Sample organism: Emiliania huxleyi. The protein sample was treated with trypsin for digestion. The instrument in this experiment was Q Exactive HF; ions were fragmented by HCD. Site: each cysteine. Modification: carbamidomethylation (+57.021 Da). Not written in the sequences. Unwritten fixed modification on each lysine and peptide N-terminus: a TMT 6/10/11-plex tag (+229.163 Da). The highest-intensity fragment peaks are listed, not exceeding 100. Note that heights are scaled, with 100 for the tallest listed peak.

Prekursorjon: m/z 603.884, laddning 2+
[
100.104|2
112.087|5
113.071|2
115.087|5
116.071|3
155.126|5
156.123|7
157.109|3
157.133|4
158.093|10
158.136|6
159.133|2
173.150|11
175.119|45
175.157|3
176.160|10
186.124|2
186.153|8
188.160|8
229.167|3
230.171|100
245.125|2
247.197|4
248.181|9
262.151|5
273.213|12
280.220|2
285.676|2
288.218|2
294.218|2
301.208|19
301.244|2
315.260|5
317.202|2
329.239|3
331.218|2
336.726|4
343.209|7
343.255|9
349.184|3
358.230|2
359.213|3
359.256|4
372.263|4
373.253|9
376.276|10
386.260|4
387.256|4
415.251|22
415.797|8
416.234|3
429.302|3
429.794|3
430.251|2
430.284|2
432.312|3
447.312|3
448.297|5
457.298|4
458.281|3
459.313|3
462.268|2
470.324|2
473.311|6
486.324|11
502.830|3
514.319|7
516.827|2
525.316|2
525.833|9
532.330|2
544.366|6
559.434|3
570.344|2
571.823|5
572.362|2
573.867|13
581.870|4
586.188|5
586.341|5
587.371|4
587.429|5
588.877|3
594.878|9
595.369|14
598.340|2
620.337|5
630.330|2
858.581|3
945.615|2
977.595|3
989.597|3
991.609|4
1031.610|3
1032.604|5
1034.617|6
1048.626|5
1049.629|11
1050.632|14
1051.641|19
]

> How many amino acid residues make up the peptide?
Length: 7 residues.

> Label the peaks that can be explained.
[(112.087, "Imm-R-NH3"), (157.109, "y1-H2O"), (158.093, "y1-NH3"), (175.119, "y1"), (230.171, "tag ion"), (245.125, "y2-NH3"), (262.151, "y2"), (349.184, "y3"), (429.794, "b4^2+"), (462.268, "y4"), (473.311, "b5^2+"), (516.827, "b6^2+"), (559.434, "a1"), (587.429, "b1"), (594.878, "prec-H2O^2+"), (595.369, "prec-NH3^2+"), (620.337, "y6"), (858.581, "b4"), (945.615, "b5")]

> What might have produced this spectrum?
KGTLSSR (0.90)

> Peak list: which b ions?
b1, b4, b5 and b6.

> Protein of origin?
Histone H2B (EMIHUDRAFT_114964, R1ECB0), residues 81 to 87 (shared; other genes: 2).

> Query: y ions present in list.
y1, y2, y3, y4 and y6.

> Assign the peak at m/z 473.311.
m/z 473.311 = b5^2+; the first 5 residues (KGTLS), charge 2+.